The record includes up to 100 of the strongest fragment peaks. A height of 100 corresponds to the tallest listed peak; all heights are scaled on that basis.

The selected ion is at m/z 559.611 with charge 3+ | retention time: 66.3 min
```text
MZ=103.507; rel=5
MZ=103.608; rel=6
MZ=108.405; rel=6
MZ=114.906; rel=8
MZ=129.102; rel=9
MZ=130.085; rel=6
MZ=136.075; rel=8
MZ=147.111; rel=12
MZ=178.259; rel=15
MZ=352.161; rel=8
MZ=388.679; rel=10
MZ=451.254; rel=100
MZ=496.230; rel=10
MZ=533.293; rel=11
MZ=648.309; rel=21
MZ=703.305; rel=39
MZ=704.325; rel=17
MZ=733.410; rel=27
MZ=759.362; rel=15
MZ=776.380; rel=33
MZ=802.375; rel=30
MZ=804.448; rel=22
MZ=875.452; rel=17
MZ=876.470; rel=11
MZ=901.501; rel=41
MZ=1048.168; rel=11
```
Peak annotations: {"703.305": "b6", "776.380": "y7", "802.375": "b7", "648.309": "y6", "875.452": "y8", "759.362": "y7-NH3", "147.111": "y1", "533.293": "y5", "129.102": "y1-H2O", "352.161": "b6++", "130.085": "y1-NH3"}
Possible sequences: {"KMEAQDVVQDDALSK": "90%"}
Modifications: none
Molecular formula: C69H117N19O27S
Explained intensity: 40%
Backbone bonds with an ion: 6 of 14
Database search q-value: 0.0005

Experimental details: The sample: organism: Saccharomyces cerevisiae. Peptides were generated by digestion with trypsin. Acquired with HCD fragmentation.